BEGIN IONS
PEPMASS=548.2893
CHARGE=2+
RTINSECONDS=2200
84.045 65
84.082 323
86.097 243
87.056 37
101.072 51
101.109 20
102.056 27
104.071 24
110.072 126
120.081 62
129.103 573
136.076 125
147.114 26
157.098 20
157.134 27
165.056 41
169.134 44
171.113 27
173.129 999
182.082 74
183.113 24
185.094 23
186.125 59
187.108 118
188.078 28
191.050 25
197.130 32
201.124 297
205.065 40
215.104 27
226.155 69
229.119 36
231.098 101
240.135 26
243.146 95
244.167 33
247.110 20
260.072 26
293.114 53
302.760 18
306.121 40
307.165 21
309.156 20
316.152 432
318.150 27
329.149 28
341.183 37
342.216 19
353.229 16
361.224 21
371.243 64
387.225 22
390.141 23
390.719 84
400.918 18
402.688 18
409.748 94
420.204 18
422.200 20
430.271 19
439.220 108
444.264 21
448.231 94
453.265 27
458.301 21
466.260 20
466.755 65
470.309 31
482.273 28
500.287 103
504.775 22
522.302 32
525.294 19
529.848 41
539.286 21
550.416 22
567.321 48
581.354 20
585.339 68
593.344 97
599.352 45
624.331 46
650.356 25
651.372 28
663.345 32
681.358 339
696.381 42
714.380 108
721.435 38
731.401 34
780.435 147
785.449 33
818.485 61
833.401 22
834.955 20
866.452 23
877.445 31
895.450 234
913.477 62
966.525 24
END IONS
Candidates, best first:
- SLDVGGKKEY [secure, 99%]
Modified residues: none
Molecular formula: C48H78N12O17
Error: +3.0 ppm
Matched intensity: 68%
Cleavages seen: 9 of 9
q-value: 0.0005
Source protein: Metalloproteinase inhibitor 2 (TIMP2, P16035)
Location: 101-110
Taxon: Homo sapiens
Observed mass: 1094.564 Da
Order not shown by the fragments: none
Marked peaks:
* 84.045 = immonium E-H2O
* 84.082 = immonium K-NH3
* 86.097 = immonium L/I
* 101.109 = immonium K
* 102.056 = immonium E
* 129.103 = int(VG-CO)
* 136.076 = immonium Y
* 157.098 = int(VG)
* 173.129 = a2
* 182.082 = y1
* 183.113 = b2-H2O
* 186.125 = int(GK)
* 187.108 = int(DV-CO)
* 201.124 = b2
* 215.104 = int(DV)
* 229.119 = int(LD)
* 243.146 = int(GGK)
* 293.114 = y2-H2O
* 316.152 = b3
* 329.149 = int(DVGG)
* 341.183 = y6^2+
* 342.216 = int(VGGK)
* 371.243 = int(GGKK)
* 390.719 = y7^2+
* 422.200 = y3-NH3
* 439.220 = y3
* 448.231 = y8^2+
* 504.775 = y9^2+
* 539.286 = p-H2O^2+
* 567.321 = y4
* 624.331 = y5
* 663.345 = y6-H2O
* 681.358 = y6
* 780.435 = y7
* 785.449 = b8
* 877.445 = y8-H2O
* 895.450 = y8

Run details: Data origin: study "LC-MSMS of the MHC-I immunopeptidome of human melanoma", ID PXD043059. In terms of species, the sample is from Homo sapiens. Conditions of this sample: extract: MHC class I immunoprecipitated peptides. No enzymatic digestion preceded the measurement of these peptides. The instrument used was orbitrap.